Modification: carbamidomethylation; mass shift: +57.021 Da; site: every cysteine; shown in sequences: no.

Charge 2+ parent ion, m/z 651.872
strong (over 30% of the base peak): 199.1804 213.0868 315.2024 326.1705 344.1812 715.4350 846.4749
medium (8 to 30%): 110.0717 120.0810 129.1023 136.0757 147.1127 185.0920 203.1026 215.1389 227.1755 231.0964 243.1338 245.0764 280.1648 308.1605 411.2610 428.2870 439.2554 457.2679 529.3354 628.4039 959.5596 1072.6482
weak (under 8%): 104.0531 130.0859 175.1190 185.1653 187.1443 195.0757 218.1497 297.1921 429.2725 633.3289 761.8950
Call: ETLLMSVTLPAK (prob. 99%)
Elemental formula: C58H103N13O18S
Calculated monoisotopic mass: 1301.7265 Da
Intensity explained: 83%
Backbone bonds with an ion: 10 of 11
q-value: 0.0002
Identified fragments: y1 147.1127, y2 218.1497, y3 315.2024, y4 428.2870, y5 529.3354, y6 628.4039, y7 715.4350, y8 846.4749, y9 959.5596, y10 1072.6482, b2 231.0964, b3 344.1812, b4 457.2679, y1-H2O 129.1023, y1-NH3 130.0859, y3-H2O 297.1921, y4-NH3 411.2610, b2-H2O 213.0868, b3-H2O 326.1705, b4-H2O 439.2554, a2 203.1026, a4 429.2725, int TL-CO 187.1443, int LL-CO 199.1804, int TL 215.1389, int LL 227.1755, immonium M 104.0531

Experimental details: The sample comes from Psylliodes chrysocephalus. The sample: material: whole body, adult females (pool of 4). Cleaved with trypsin. Instrument = Q Exactive; fragmentation = HCD.